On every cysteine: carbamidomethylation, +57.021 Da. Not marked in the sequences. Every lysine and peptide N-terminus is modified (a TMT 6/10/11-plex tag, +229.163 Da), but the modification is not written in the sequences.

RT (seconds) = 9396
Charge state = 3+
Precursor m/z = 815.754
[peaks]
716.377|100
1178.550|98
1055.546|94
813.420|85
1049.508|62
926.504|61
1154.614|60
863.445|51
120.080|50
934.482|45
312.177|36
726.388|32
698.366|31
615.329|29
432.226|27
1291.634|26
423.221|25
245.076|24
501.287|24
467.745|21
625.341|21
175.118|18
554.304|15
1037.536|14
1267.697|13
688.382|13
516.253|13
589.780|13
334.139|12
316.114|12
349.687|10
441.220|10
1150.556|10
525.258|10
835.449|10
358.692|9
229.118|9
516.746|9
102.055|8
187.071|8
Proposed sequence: unidentified
Measured neutral mass: 2444.240 Da

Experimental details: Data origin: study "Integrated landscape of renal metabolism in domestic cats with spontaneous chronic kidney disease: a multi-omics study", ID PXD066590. The material is from Felis catus. The protease used was trypsin. Tandem mass spectra were obtained on Orbitrap Fusion Lumos.